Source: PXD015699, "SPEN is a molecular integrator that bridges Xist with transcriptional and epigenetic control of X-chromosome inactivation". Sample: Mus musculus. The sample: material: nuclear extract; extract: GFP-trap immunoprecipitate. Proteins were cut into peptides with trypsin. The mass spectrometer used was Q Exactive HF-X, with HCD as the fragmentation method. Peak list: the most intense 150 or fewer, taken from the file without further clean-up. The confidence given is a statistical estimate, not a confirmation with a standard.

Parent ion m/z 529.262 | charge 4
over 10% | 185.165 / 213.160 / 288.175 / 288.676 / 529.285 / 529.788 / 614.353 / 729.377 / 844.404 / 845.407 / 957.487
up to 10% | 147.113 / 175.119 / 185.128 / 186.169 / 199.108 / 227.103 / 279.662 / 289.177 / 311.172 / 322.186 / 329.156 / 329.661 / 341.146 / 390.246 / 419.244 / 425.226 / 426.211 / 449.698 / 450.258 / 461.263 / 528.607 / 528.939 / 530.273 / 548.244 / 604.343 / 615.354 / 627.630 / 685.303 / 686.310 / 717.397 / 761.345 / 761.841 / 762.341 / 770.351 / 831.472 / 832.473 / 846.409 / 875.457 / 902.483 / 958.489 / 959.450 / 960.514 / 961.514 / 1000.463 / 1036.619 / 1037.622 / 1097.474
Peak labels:
175.12: y1
322.19: y2
288.18: y4++
426.21: b4
844.40: b7
770.35: b13++
461.26: y3-NH3
279.66: y4-NH3++
761.35: b13-H2O++
761.84: b13-NH3++
288.68: y4++ M+1
289.18: y4++ M+2
762.34: b13-NH3++ M+1
845.41: b7 M+1
846.41: b7 M+2
Best hit: RPGDDRFPRDPDDPRFR
Estimated probability: 0.90
PTMs: none
Elemental formula: C90H136N32O28
Calculated monoisotopic mass: 2113.0202 Da
Intensity explained: 51%
Bond coverage: 5 of 16
Protein: pre-mRNA 3' end processing protein WDR33 (Wdr33, Q8K4P0)
Position in protein: 1074-1090
Protein's organism: Mus musculus
Observed mass: 2113.019 Da